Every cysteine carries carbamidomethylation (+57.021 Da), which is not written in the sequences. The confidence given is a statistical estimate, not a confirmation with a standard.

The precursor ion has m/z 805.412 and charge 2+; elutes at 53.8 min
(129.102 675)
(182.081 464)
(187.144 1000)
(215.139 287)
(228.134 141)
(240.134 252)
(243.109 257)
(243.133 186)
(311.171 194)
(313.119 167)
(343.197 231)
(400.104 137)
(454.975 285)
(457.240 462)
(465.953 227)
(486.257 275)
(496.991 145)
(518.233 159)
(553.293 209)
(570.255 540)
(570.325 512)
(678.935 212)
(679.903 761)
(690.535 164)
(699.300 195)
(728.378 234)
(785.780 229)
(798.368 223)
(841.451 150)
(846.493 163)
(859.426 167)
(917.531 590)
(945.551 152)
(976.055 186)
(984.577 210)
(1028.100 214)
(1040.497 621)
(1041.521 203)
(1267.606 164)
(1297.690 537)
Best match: TLQNILEVEKEMY
Confidence: 0.99
Modified residues: none
Order not fixed by the main ion series: T1-L2, L6-E7, K10-E11
What each peak is:
182.081: y1
187.144: a2
215.139: b2
228.134: int. NI
243.109: int. QN
243.133: int. LE
313.119: y2
343.197: b3
457.240: b4
486.257: int. EVEK
553.293: b5-NH3
570.255: y4
570.325: b5
699.300: y5
798.368: y6
1040.497: y8
1267.606: y10
1297.690: b11

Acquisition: Sample: Homo sapiens. For these spectra the fragmentation method was HCD.